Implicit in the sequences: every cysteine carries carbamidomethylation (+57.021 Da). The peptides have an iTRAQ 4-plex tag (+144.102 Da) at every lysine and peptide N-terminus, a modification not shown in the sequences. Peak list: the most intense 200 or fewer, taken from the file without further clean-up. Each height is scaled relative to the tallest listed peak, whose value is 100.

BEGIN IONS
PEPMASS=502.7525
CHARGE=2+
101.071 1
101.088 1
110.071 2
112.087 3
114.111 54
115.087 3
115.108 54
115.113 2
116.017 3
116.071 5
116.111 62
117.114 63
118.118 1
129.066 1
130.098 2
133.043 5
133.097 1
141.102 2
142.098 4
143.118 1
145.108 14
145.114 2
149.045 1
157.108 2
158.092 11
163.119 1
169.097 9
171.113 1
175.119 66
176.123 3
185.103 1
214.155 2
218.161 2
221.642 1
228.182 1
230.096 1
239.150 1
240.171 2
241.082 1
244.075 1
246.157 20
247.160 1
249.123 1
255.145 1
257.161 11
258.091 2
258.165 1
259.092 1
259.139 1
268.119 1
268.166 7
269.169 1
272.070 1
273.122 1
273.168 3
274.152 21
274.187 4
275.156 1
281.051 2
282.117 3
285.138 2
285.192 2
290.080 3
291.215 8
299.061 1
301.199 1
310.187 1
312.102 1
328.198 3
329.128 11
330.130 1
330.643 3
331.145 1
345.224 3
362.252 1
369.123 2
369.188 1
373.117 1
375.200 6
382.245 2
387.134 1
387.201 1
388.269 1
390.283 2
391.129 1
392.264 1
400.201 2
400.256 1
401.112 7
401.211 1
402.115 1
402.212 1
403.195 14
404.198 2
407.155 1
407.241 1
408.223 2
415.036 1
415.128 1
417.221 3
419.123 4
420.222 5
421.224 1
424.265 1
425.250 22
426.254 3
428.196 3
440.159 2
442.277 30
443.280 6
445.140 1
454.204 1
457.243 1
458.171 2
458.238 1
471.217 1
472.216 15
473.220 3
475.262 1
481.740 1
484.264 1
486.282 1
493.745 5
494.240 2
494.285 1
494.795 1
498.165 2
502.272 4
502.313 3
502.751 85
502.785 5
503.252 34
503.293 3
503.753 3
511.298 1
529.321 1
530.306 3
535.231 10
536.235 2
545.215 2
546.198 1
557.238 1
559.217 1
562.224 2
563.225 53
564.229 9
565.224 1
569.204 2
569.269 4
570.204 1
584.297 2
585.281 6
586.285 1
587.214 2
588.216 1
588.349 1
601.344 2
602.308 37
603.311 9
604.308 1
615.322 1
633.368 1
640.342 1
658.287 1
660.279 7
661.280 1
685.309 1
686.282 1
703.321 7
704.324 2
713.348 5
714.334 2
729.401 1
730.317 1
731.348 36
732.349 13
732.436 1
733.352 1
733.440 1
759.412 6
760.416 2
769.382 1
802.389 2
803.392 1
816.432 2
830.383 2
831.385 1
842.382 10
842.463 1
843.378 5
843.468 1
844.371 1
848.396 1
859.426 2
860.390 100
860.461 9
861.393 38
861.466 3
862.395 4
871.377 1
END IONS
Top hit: EECPAVR, probability 0.99
Formula: C38[13C]3H69N12[15N]O14S
Theoretical neutral mass: 1003.4879 Da
Bond coverage: 6 of 6
From protein: Protein disulfide-isomerase (P4hb, P09103)
Observed mass: 1003.490 Da
Order not fixed by the main ion series: none
What each peak is:
175.119,y1
274.187,y2
345.224,y3
442.277,y4
221.642,y4²⁺
602.308,y5
731.348,y6
274.152,b1
403.195,b2
563.225,b3
660.279,b4
830.383,b6
157.108,y1-H2O
158.092,y1-NH3
257.161,y2-NH3
328.198,y3-NH3
424.265,y4-H2O
425.250,y4-NH3
585.281,y5-NH3
545.215,b3-H2O
246.157,a1
375.200,a2
535.231,a3
802.389,a6
493.745,precursor-H2O²⁺
494.240,precursor-NH3²⁺
502.751,precursor²⁺
141.102,internal PA-CO
143.118,internal AV-CO
169.097,internal PA
171.113,internal AV
230.096,internal CP-CO
258.091,internal CP
268.166,internal PAV
272.070,internal EC-H2O
290.080,internal EC
329.128,internal CPA
369.123,internal ECP-H2O
387.134,internal ECP
428.196,internal CPAV
458.171,internal ECPA
112.087,immonium R-NH3
133.043,immonium C(cam)
145.108,tag ion
114.111,tag reporter
115.108,tag reporter
115.113,tag reporter
116.111,tag reporter
117.114,tag reporter
118.118,tag reporter isotope
176.123,y1 isotope
247.160,a1 isotope
258.165,y2-NH3 isotope
269.169,internal PAV isotope
275.156,b1 isotope
330.130,internal CPA isotope
404.198,b2 isotope
426.254,y4-NH3 isotope
443.280,y4 isotope
503.252,precursor²⁺ isotope
503.753,precursor²⁺ 2nd isotope
536.235,a3 isotope
564.229,b3 isotope
586.285,y5-NH3 isotope
603.311,y5 isotope
661.280,b4 isotope
732.349,y6 isotope
733.352,y6 2nd isotope
803.392,a6 isotope
831.385,b6 isotope

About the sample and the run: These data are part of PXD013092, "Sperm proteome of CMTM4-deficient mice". The sample material stems from Mus musculus. Sample details: material: sperm; itraq mix: Cmtm4 knockout and wild type. Digestion of the proteins employed trypsin. Instrument = Q Exactive.